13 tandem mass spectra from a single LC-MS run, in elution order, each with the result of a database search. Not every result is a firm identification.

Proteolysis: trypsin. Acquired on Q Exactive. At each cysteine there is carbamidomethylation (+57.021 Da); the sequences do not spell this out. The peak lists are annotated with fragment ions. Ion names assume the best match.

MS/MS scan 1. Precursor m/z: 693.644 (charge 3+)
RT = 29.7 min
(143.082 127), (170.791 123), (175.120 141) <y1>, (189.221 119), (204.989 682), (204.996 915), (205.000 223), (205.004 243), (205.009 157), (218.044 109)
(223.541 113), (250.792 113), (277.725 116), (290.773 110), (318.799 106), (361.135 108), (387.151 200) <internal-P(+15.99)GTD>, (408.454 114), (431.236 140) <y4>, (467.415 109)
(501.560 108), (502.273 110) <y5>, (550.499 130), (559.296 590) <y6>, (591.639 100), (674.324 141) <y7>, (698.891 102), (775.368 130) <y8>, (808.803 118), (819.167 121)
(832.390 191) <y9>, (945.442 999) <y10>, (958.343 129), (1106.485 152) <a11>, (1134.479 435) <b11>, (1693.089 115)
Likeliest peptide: GDFGERGETGQP(+15.99)GTDGAAGQR (40%)

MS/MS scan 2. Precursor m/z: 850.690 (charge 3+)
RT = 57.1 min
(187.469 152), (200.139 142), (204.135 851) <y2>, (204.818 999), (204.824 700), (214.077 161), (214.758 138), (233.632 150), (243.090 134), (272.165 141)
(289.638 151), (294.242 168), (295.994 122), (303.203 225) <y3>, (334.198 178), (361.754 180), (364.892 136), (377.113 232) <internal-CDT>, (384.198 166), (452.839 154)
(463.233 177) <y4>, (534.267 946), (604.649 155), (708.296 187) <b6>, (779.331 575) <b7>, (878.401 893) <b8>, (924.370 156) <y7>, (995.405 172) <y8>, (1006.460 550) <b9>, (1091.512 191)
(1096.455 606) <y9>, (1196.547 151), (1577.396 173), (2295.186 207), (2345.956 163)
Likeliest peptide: RDGSYEAVQCDTATADCWCVGK via the M+1 peak (90%)
Backbone bonds with an ion: 10 of 21

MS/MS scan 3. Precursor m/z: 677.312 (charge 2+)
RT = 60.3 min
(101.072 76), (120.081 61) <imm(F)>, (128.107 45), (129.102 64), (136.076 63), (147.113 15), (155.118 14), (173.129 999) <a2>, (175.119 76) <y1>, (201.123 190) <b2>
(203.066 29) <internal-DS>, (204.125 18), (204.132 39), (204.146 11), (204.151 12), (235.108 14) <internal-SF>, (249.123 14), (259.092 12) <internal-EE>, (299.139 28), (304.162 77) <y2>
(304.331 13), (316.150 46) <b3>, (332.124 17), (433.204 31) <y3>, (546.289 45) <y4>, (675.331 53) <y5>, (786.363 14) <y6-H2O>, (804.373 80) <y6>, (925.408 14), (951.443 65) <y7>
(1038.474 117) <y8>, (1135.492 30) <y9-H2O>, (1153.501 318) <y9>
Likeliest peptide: TVDSFEELEER (99%)
Backbone bonds with an ion: 9 of 10

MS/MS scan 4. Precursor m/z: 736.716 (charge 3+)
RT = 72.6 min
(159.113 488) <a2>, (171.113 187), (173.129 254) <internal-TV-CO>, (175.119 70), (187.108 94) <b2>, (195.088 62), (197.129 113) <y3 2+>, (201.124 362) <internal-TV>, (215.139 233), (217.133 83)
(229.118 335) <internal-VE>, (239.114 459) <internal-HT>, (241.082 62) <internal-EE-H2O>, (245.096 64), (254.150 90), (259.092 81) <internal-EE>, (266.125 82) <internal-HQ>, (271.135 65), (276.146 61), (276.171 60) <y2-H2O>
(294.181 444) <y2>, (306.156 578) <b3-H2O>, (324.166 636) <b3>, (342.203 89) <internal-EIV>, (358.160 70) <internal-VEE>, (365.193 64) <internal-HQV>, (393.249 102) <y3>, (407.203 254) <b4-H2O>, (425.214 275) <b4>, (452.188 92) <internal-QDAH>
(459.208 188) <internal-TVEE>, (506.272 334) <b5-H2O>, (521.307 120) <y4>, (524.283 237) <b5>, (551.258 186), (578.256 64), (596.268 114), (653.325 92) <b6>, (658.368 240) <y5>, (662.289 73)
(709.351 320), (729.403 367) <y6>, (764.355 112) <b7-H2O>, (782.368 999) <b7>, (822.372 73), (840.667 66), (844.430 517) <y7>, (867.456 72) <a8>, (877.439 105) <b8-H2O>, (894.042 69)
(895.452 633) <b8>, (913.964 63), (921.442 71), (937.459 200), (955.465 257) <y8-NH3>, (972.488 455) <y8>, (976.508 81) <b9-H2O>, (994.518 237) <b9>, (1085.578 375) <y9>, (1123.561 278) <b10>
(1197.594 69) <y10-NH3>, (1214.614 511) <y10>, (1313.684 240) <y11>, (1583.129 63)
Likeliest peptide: SVHTVEEIVELQDAHQVFK (99%)
Backbone bonds with an ion: 16 of 18

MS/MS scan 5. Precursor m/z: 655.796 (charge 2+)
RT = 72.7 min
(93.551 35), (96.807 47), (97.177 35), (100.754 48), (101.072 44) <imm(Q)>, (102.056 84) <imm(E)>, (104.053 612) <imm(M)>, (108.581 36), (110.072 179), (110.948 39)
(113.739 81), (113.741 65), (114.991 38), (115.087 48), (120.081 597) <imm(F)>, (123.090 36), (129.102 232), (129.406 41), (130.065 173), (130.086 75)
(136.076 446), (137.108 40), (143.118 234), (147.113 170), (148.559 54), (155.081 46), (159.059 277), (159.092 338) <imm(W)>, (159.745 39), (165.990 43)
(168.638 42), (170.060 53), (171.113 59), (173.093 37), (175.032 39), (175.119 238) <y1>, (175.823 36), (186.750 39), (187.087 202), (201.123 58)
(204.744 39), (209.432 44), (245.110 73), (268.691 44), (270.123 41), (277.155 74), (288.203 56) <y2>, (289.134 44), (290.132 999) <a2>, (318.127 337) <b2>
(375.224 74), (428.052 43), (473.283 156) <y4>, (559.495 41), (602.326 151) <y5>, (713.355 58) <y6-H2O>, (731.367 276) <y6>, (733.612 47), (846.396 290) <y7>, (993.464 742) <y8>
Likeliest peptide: MWFDEEGQLR (99%)
Backbone bonds with an ion: 7 of 9

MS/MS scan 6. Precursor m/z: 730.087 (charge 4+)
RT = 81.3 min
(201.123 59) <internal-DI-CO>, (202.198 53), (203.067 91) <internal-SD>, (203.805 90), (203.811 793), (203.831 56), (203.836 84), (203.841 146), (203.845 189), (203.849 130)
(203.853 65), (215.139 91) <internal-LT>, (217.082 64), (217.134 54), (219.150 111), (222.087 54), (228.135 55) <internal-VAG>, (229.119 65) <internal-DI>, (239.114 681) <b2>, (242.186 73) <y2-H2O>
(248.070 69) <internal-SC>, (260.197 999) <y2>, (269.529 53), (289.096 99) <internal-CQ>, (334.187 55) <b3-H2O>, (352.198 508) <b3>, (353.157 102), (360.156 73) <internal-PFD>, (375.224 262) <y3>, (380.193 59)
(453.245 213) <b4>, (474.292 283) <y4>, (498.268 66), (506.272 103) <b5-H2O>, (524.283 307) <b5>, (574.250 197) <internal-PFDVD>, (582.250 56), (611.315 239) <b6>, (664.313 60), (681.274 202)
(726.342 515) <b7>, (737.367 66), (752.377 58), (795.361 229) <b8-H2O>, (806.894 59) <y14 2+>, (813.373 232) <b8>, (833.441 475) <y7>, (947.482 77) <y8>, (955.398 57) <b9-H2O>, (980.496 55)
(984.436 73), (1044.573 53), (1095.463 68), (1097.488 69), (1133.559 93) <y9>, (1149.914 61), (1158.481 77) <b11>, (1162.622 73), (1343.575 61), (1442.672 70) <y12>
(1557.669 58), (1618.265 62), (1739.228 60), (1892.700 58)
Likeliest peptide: THLTASDSCQGFVAGN(+0.98)HWNPFDVDIK (90%)
Backbone bonds with an ion: 16 of 25

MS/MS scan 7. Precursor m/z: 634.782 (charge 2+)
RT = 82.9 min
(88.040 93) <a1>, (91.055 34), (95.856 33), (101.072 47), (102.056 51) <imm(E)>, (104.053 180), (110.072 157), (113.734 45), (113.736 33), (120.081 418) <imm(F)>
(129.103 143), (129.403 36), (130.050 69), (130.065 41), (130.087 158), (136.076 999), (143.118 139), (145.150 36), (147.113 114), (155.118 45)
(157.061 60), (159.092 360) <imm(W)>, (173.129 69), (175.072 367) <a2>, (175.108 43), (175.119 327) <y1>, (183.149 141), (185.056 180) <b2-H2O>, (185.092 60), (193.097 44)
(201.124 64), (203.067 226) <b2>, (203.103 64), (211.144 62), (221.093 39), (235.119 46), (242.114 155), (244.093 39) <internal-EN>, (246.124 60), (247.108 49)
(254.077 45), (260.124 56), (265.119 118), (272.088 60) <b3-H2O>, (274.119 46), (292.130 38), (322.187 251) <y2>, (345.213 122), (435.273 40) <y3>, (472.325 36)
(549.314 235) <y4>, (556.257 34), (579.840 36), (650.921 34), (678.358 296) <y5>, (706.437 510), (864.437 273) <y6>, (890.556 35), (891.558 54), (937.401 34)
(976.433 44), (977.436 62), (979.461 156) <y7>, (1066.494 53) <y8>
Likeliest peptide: DSSDWENIFR (99%)
Backbone bonds with an ion: 8 of 9

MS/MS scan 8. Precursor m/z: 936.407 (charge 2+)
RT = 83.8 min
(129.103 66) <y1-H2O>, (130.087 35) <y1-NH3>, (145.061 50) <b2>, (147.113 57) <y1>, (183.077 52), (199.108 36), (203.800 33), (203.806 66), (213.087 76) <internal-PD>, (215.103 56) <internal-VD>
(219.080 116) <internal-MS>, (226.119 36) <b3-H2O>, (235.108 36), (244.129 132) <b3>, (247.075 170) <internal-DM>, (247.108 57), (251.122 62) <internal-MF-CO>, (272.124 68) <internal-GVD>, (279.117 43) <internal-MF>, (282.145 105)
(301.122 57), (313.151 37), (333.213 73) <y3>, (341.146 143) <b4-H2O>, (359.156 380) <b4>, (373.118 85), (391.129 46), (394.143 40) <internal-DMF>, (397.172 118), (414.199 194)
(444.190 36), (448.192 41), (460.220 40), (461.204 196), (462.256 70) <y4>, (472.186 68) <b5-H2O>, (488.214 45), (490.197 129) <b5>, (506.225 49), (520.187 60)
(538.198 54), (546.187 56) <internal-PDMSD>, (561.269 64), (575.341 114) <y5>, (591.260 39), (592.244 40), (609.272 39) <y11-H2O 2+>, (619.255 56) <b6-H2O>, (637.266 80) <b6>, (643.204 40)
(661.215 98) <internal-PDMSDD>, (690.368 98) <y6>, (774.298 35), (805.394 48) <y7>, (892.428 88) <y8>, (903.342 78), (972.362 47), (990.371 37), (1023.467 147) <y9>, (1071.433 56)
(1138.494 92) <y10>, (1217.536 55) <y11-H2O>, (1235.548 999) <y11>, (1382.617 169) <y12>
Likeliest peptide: SGVDMFPDMSDDLESVK (99%)
Backbone bonds with an ion: 14 of 16

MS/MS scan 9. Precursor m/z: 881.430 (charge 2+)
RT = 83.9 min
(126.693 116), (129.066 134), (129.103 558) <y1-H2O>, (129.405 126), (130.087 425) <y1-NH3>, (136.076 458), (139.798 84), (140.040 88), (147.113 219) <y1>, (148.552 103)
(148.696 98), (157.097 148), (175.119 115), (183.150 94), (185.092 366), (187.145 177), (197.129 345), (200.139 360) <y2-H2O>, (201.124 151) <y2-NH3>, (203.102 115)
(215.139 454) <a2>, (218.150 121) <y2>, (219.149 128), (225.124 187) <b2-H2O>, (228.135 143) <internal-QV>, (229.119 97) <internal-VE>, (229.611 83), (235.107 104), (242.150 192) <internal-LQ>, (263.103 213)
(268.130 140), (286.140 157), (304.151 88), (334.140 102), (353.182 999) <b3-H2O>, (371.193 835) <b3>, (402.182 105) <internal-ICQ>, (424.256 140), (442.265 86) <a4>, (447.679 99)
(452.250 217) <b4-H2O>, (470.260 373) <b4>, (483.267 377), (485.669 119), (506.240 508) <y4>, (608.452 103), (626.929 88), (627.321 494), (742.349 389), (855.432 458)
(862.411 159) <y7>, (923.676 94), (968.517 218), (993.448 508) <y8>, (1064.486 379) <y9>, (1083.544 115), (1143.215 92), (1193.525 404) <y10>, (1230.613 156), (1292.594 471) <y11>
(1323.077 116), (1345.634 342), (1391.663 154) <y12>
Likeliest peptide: ELQVVEAMENICQAK (99%)
Backbone bonds with an ion: 9 of 14

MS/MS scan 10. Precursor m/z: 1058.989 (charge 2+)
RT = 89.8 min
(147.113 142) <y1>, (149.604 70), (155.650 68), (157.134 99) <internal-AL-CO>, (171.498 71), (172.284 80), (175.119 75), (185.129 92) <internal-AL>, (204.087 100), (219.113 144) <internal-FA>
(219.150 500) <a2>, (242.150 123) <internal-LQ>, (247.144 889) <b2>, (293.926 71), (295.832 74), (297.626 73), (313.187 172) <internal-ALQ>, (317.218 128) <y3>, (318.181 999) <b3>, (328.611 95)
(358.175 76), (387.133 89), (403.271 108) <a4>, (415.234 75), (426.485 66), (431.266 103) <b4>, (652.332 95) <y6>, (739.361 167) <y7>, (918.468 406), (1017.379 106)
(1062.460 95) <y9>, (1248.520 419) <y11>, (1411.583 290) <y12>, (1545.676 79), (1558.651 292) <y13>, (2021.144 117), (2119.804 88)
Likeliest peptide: VFALQFYGECYSGYN(+0.98)GLK (98%)
Backbone bonds with an ion: 11 of 17

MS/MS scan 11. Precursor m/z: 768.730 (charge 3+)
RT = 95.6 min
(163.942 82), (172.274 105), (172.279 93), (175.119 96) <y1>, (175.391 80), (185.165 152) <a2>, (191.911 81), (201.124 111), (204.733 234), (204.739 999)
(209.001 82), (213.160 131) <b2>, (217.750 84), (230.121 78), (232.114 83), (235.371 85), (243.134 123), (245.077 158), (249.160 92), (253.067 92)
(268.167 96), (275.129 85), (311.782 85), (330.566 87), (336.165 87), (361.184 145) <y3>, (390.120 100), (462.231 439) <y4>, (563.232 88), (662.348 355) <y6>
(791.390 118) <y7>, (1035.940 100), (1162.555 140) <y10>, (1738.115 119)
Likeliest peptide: VIIWNTTDVVLEEESITGER via the M+1 peak (85%)
Backbone bonds with an ion: 7 of 19

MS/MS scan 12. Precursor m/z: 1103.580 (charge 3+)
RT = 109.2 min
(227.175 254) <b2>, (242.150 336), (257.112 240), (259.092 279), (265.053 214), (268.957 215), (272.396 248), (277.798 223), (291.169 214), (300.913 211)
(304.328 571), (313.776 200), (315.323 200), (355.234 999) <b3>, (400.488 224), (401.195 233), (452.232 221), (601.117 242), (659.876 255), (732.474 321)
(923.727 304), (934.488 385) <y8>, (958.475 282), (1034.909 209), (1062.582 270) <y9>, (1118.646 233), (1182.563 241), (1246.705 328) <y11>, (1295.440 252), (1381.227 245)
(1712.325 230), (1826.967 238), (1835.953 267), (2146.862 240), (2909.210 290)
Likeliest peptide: ILQLEEEYIQNVCSDIIAIKPDVVFTEK via the M+2 peak (60%)

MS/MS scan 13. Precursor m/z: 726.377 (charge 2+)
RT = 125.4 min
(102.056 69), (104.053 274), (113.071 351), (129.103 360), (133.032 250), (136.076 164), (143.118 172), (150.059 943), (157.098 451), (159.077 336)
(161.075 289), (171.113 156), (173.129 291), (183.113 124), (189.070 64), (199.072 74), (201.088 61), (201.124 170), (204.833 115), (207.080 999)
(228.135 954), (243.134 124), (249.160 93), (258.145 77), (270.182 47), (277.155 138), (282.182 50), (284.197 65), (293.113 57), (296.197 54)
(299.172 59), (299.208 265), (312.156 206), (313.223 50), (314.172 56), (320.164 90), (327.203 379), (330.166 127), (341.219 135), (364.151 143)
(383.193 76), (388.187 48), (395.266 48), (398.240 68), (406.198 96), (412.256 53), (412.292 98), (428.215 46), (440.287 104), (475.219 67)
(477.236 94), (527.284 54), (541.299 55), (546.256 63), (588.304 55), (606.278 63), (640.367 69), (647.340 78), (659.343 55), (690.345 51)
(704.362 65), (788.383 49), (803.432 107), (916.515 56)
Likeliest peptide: no reliable match